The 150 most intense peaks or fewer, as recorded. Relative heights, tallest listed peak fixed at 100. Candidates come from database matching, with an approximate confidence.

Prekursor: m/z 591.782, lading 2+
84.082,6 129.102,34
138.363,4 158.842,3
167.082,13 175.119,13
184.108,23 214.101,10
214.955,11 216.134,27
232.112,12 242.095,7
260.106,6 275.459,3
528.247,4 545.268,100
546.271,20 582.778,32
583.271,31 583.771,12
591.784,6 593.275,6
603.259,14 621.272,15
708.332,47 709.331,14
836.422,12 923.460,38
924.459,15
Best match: QMSKYPSGER
Reliability: 99%
PTMs: none | Bonds covered: 5 of 9 | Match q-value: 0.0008 | Precursor neutral mass: 1181.549 Da | Order taken from the database: Q1-M2, P6-E9
Peak annotations:
ion	m/z
y5	545.268
y6	708.332
y8	923.460
precursor-H2O^2	582.778
precursor-NH3^2	583.271
internal SK	216.134
y5 13C	546.271
y8 13C	924.459
b5-NH3	621.272
y6 13C	709.331
y1	175.119
y7	836.422
precursor-NH3^2 13C	583.771
a2	232.112
b2-H2O	242.095
b2	260.106
precursor^2	591.784
immonium K-NH3	84.082

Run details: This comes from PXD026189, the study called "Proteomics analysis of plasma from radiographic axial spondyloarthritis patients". The analysed material came from Homo sapiens. The protease here was trypsin. For these measurements the instrument was Q Exactive HF.